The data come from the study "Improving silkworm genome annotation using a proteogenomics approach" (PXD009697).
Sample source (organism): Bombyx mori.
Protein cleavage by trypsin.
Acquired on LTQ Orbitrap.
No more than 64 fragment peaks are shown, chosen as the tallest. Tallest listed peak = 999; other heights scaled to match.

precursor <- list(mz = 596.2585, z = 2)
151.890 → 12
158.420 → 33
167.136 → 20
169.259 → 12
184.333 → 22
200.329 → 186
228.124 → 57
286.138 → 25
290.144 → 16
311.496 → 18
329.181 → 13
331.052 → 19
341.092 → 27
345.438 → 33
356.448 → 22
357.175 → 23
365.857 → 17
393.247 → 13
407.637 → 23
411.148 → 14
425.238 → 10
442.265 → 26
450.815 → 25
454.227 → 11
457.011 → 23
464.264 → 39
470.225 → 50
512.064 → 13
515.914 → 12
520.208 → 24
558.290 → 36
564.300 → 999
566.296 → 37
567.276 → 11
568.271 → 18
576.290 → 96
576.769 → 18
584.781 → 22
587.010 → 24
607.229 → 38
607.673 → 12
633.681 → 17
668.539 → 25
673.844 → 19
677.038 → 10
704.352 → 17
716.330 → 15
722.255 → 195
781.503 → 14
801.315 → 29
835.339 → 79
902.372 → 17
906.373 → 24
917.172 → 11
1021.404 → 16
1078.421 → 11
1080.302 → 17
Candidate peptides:
1. LGDALDSDN(deam)DR: 95%
PTMs: deamidation on N9 | Chemical formula: C46H74N14O23 | Matched intensity: 18% | Bonds covered: 7 of 10 | Order not shown by the fragments: S7-N9, D10-R11
Assigned peaks: {"290.144": "y2 +DR", "607.229": "y5 +SDN(deam)", "722.255": "y6 +D", "835.339": "y7 +L", "906.373": "y8 +A", "1021.404": "y9 +D", "1078.421": "y10 +G", "286.138": "b3 +LGD", "357.175": "b4 +A", "902.372": "b9", "567.276": "b6-18", "329.181": "a4"}